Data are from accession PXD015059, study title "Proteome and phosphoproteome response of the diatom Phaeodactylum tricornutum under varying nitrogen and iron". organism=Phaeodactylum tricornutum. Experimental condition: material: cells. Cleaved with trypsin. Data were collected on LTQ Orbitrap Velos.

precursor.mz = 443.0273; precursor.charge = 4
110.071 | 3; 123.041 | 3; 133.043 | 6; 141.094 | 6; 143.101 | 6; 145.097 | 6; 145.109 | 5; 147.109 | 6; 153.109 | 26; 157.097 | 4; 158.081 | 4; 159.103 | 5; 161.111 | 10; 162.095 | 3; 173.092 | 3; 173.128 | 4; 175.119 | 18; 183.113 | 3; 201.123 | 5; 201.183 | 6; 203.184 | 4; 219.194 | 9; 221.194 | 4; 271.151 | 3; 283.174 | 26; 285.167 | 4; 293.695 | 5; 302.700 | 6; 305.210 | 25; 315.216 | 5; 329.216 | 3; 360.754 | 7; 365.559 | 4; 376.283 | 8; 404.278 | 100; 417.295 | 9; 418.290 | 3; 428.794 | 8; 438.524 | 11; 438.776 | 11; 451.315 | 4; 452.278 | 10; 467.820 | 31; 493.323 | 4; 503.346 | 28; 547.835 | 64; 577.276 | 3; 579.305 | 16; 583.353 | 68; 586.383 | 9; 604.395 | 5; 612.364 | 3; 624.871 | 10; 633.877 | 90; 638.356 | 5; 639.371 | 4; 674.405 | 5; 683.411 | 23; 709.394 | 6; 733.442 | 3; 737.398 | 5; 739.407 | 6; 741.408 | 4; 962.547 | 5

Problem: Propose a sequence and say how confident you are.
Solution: (+304.21)-VVTAC(+57.02)TLLK(+304.21)R (99%)

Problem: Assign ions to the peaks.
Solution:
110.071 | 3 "?"; 123.041 | 3 "?"; 133.043 | 6 "immonium C(cam)"; 141.094 | 6 "?"; 143.101 | 6 "?"; 145.097 | 6 "internal-TA-CO"; 145.109 | 5 "?"; 147.109 | 6 "?"; 153.109 | 26 "?"; 157.097 | 4 "?"; 158.081 | 4 "?"; 159.103 | 5 "?"; 161.111 | 10 "?"; 162.095 | 3 "?"; 173.092 | 3 "internal-TA"; 173.128 | 4 "internal-VT-CO"; 175.119 | 18 "y1"; 183.113 | 3 "internal-VT-H2O"; 201.123 | 5 "internal-VT"; 201.183 | 6 "?"; 203.184 | 4 "?"; 219.194 | 9 "?"; 221.194 | 4 "?"; 271.151 | 3 "?"; 283.174 | 26 "?"; 285.167 | 4 "?"; 293.695 | 5 "?"; 302.700 | 6 "?"; 305.210 | 25 "tag ion"; 315.216 | 5 "?"; 329.216 | 3 "?"; 360.754 | 7 "y3 2+"; 365.559 | 4 "y6 3+"; 376.283 | 8 "a1"; 404.278 | 100 "b1"; 417.295 | 9 "y4 2+"; 418.290 | 3 "?"; 428.794 | 8 "?"; 438.524 | 11 "precursor-H2O 4+"; 438.776 | 11 "precursor-H2O 4+ 13C"; 451.315 | 4 "?"; 452.278 | 10 "?"; 467.820 | 31 "y5 2+"; 493.323 | 4 "?"; 503.346 | 28 "b2"; 547.835 | 64 "y6 2+"; 577.276 | 3 "?"; 579.305 | 16 "?"; 583.353 | 68 "y7 2+"; 586.383 | 9 "b3-H2O"; 604.395 | 5 "b3"; 612.364 | 3 "?"; 624.871 | 10 "y8-H2O 2+"; 633.877 | 90 "y8 2+"; 638.356 | 5 "?"; 639.371 | 4 "?"; 674.405 | 5 "y9-H2O 2+"; 683.411 | 23 "y9 2+"; 709.394 | 6 "?"; 733.442 | 3 "?"; 737.398 | 5 "?"; 739.407 | 6 "?"; 741.408 | 4 "?"; 962.547 | 5 "?"

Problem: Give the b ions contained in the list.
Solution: b1, b2 and b3.